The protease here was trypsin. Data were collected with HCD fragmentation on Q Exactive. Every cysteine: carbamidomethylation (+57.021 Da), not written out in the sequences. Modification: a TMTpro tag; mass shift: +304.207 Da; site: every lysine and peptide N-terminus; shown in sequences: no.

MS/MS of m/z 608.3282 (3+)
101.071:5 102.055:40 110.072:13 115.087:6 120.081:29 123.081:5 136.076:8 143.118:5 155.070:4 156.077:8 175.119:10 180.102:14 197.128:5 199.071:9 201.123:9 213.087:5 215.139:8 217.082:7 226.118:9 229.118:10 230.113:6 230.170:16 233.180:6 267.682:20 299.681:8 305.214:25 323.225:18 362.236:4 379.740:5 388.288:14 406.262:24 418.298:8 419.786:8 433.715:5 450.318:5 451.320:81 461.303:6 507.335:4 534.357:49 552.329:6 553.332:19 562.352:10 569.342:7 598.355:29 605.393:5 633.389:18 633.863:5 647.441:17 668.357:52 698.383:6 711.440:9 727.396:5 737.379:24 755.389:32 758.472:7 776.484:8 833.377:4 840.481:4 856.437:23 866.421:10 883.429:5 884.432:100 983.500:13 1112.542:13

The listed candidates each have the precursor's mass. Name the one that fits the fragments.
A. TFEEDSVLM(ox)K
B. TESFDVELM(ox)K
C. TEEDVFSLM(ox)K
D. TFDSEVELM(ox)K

TFDSEVELM(ox)K, listed as D.

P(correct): 0.99
Peak annotations: 451.320 (y1) | 598.355 (y2) | 299.681 (y2(2+)) | 711.440 (y3) | 840.481 (y4) | 406.262 (b1) | 553.332 (b2) | 668.357 (b3) | 755.389 (b4) | 884.432 (b5) | 983.500 (b6) | 1112.542 (b7) | 534.357 (y2-64) | 267.682 (y2-64(2+)) | 647.441 (y3-64) | 776.484 (y4-64) | 737.379 (b4-18) | 866.421 (b5-18) | 727.396 (a4) | 856.437 (a5) | 199.071 (internal SE-18) | 201.123 (internal EV-28) | 217.082 (internal SE) | 229.118 (internal EV) | 102.055 (immonium E) | 120.081 (immonium F) | 305.214 (intact tag)